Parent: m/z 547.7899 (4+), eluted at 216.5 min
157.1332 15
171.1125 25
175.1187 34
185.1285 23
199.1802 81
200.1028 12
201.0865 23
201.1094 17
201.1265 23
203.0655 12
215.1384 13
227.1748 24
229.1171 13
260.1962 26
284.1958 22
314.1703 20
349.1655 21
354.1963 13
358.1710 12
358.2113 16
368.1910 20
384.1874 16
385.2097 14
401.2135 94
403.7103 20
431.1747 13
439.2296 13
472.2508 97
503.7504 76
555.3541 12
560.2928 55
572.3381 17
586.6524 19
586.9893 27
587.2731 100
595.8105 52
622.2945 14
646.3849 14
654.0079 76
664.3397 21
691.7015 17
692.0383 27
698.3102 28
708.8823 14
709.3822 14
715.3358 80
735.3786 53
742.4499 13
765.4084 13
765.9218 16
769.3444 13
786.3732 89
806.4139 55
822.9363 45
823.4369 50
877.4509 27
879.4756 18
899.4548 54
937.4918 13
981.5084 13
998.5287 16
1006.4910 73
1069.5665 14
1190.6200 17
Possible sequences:
1) LGHGLADAAAEIAVLAQDAPER, probability 0.99
Molecular formula: C94H154N28O32
Calculated mass: 2187.1284 Da
Error: +1.0 ppm
Cleavages seen: 15 of 21
Neutral mass: 2187.130 Da
Order taken from the database: L1-G2, H3-D7, P20-E21
Explained peaks:
* 175.1187 = y1
* 401.2135 = y3
* 201.1094 = y3 2+
* 472.2508 = y4
* 587.2731 = y5
* 715.3358 = y6
* 358.1710 = y6 2+
* 786.3732 = y7
* 899.4548 = y8
* 998.5287 = y9
* 1069.5665 = y10
* 171.1125 = b2
* 664.3397 = b7
* 735.3786 = b8
* 368.1910 = b8 2+
* 806.4139 = b9
* 403.7103 = b9 2+
* 877.4509 = b10
* 439.2296 = b10 2+
* 1006.4910 = b11
* 503.7504 = b11 2+
* 560.2928 = b12 2+
* 1190.6200 = b13
* 595.8105 = b13 2+
* 384.1874 = y3-NH3
* 698.3102 = y6-NH3
* 349.1655 = y6-H2O 2+
* 769.3444 = y7-NH3
* 157.1332 = internal LA-CO
* 185.1285 = internal LA
* 200.1028 = internal AQ
* 201.0865 = internal AE
* 284.1958 = internal IAV
* 314.1703 = internal AEI
* 385.2097 = internal AAEI

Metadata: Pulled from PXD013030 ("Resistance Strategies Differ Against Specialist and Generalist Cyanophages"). The sample: organism: Synechococcus; treatment: cyanophage infection. Enzyme used for proteolysis: trypsin. Spectra from Q Exactive, fragmentation method HCD.